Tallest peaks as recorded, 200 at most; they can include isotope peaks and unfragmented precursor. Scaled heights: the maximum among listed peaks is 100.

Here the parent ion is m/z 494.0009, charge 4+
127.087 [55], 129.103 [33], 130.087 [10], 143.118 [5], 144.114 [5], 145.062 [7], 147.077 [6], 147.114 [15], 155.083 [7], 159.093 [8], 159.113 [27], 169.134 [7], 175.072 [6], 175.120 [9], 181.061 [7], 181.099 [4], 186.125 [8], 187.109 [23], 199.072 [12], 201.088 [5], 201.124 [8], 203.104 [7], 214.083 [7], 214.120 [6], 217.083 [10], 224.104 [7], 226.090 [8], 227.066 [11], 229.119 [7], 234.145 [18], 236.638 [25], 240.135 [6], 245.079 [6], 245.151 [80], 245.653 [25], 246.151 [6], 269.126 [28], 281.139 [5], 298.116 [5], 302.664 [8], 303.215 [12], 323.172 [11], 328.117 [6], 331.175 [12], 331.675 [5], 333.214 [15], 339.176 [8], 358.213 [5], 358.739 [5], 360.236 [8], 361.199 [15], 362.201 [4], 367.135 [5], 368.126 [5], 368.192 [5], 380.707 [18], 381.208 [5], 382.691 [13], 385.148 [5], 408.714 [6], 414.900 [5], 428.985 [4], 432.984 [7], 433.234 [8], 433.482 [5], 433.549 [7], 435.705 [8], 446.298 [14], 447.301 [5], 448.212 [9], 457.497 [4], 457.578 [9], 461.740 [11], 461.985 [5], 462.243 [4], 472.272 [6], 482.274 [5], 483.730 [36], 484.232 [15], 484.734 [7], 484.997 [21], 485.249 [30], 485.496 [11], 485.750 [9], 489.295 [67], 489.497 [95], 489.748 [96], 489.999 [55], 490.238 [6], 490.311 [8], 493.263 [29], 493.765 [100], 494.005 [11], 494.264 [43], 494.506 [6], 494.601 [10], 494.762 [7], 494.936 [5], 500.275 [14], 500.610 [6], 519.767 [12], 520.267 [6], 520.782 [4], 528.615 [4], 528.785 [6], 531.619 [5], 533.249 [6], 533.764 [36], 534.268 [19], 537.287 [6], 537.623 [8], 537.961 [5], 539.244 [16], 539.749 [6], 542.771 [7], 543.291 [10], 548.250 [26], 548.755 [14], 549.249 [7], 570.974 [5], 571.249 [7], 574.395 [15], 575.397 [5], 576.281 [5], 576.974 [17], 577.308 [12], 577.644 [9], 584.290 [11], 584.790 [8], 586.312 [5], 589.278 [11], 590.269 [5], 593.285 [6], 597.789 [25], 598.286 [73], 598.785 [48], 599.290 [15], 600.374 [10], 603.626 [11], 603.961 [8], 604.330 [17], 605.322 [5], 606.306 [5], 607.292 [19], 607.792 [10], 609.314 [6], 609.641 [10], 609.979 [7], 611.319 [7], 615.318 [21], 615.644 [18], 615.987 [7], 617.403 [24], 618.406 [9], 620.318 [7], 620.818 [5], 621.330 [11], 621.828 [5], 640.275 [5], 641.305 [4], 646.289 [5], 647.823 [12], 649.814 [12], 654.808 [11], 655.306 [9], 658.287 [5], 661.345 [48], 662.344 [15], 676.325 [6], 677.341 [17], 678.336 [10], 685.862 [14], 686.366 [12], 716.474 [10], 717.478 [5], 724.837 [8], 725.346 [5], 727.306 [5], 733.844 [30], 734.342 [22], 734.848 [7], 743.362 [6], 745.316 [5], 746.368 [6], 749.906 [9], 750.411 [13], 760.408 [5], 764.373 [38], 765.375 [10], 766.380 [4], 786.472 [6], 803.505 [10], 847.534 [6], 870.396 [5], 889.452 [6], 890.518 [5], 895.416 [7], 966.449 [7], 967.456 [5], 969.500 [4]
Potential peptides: {"EDTEKERPVEVGDWRK": "firm"}
Modified residues: none
Elemental formula: C84H133N25O30
Theoretical neutral mass: 1971.9650 Da
Mass error: +4.8 ppm
Matched intensity: 46%
Labelled peaks: 147.114 y1 | 303.215 y2 | 489.295 y3 | 245.151 y3++ | 604.330 y4 | 302.664 y4++ | 661.345 y5 | 331.175 y5++ | 760.408 y6 | 380.707 y6++ | 889.452 y7 | 543.291 y9++ | 685.862 y11++ | 457.578 y11+++ | 749.906 y12++ | 500.275 y12+++ | 576.974 y14+++ | 432.984 y14++++ | 615.318 y15+++ | 461.740 y15++++ | 245.079 b2 | 542.771 b9++ | 607.292 b10++ | 129.103 y1-H2O | 130.087 y1-NH3 | 472.272 y3-NH3 | 236.638 y3-NH3++ | 586.312 y4-H2O | 677.341 y11-NH3++ | 227.066 b2-H2O | 328.117 b3-H2O | 870.396 b7-H2O | 435.705 b7-H2O++ | 533.764 b9-H2O++ | 598.286 b10-H2O++ | 647.823 b11-H2O++ | 676.325 b12-H2O++ | 733.844 b13-H2O++ | 217.083 a2 | 489.497 p-H2O++++ | 489.748 p-NH3++++ | 201.124 int VE-CO | 229.119 int VE | 482.274 int ERPV | 159.093 imm(W) | 245.653 y3++ M+1 | 331.675 y5++ M+1 | 381.208 y6++ M+1 | 433.234 y14++++ M+1 | 433.482 y14++++ M+2 | 489.999 p-NH3++++ M+1 | 500.610 y12+++ M+1 | 534.268 b9-H2O++ M+1 | 577.308 y14+++ M+1 | 577.644 y14+++ M+2 | 598.785 b10-H2O++ M+1 | 599.290 b10-H2O++ M+2 | 607.792 b10++ M+1 | 662.344 y5 M+1 | 686.366 y11++ M+1 | 734.342 b13-H2O++ M+1 | 734.848 b13-H2O++ M+2 | 750.411 y12++ M+1

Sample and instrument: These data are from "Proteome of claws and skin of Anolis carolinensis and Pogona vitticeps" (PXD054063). The study's record names Anolis carolinensis and Pogona vitticeps. Conditions of this sample: material: back skin. The proteins underwent trypsin digestion. Instrument = Orbitrap Exploris 480; fragmentation = HCD.